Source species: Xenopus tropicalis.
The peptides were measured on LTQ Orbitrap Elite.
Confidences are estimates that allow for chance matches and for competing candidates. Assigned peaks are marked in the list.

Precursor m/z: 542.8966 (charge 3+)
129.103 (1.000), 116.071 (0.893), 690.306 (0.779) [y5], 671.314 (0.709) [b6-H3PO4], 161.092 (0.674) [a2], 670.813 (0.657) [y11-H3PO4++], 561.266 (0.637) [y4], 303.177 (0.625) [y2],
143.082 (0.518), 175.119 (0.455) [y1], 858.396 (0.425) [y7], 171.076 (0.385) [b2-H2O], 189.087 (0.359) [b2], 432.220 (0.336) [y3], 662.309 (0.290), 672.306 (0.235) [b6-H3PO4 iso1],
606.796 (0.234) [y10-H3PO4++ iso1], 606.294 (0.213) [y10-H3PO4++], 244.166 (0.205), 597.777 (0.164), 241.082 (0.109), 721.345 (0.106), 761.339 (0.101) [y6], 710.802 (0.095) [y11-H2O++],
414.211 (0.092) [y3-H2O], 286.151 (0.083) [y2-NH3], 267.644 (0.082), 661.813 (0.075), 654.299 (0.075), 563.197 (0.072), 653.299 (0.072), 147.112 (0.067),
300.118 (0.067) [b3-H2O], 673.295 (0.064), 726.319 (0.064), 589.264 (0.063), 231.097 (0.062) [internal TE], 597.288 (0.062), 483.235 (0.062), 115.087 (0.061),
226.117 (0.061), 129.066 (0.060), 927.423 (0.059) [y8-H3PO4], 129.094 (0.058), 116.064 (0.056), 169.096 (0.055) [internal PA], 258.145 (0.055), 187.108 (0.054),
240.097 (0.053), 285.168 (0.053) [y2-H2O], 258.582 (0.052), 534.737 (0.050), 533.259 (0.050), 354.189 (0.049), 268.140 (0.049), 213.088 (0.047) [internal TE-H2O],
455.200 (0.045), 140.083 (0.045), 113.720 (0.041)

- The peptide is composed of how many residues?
  The peptide has 13 residues.

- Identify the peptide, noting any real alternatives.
    STEQRS(ph)PAEEEQR [99%]

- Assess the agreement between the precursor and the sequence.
  Using the theoretical m/z of 542.8967, one obtains an error of -0.2 ppm.